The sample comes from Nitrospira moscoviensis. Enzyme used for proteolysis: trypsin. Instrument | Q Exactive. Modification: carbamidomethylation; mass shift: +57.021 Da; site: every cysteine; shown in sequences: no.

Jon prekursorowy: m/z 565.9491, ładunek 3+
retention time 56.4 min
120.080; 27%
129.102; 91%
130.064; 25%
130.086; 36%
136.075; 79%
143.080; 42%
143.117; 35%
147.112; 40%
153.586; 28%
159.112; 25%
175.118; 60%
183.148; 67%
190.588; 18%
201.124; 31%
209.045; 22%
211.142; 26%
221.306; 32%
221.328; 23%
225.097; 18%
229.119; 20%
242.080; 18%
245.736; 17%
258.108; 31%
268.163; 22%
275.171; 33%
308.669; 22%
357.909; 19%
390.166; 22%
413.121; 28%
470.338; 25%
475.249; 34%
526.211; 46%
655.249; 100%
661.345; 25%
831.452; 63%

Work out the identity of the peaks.
y_1-H2O 129.102
y_1-NH3 130.086
y_1 147.112
y_2-NH3 201.124
a_2 225.097
y_5-H2O++ 229.119
internal-AEG 258.108
internal-PLG 268.163
y_3 275.171
b_3 413.121
y_5 475.249
b_4 526.211
b_5 655.249
y_7 661.345
y_9 831.452

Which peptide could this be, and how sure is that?
1. HDCLEPLGLSVAEGAK (prob. 99%)

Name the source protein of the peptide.
Plasmid maintenance system antidote protein, XRE family (NITMOv2_0755, A0A0K2G891), residues 15 to 30.